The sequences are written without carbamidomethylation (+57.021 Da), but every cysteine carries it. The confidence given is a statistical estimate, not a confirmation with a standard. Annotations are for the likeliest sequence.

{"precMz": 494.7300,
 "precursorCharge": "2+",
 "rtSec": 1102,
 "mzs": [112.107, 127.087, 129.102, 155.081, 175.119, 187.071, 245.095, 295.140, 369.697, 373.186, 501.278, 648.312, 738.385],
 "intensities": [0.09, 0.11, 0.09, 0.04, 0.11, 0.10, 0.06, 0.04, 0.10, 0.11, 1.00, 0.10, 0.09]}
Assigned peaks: y4 = 501.278 | GP-28 internal = 127.087 | y1 = 175.119 | y6^2 = 373.186 | y5 = 648.312 | b2 = 187.071 | y7-64 = 738.385 | PM(ox) internal = 245.095 | GP internal = 155.081
Interpretation: ADGPM(ox)PQTR
Match confidence: secure, 99%
PTMs: oxidation on M5
Formula: C39H65N13O15S
Theoretical neutral mass: 987.4444 Da
Error: +1.1 ppm
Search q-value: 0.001
Source protein: Elongation factor Tu (tuf, P33171)
Position in protein: 109-117
Taxon: Synechococcus elongatus
Precursor neutral mass: 987.445 Da
Termini: one end was not made by the enzyme

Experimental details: The sample was taken from Synechococcus elongatus PCC 7942 = FACHB-805. Enzyme: trypsin. MS/MS acquired on Q Exactive.